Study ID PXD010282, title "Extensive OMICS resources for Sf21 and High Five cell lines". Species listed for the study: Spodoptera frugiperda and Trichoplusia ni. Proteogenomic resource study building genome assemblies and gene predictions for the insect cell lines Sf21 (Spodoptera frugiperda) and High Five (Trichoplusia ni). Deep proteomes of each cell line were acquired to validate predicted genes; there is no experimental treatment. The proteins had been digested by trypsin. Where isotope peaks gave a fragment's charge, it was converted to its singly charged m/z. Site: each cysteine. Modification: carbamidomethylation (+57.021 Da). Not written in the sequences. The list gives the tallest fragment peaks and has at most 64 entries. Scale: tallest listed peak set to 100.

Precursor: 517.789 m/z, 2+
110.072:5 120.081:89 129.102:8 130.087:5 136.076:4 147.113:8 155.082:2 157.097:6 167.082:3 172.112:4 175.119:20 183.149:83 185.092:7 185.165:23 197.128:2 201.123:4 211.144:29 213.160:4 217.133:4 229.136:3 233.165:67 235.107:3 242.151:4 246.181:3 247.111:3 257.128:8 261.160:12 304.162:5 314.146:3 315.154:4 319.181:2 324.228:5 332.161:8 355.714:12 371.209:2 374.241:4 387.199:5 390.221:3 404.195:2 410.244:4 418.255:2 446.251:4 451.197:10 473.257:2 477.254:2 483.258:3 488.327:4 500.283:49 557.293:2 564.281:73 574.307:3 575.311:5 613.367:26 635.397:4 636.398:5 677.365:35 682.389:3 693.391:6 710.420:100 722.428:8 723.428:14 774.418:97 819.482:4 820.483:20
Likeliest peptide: LFPILM[Oxidation]ER (confident, 99%)
Share of listed intensity explained: 74%
Explained peaks:
120.081  imm F
175.119  y1
183.149  internal PI-CO
211.144  internal PI
233.165  a2
261.160  b2
304.162  y2
324.228  internal PIL
387.199  y3-CH4SO
451.197  y3
500.283  y4-CH4SO
564.281  y4
613.367  y5-CH4SO
677.365  y5
710.420  y6-CH4SO
774.418  y6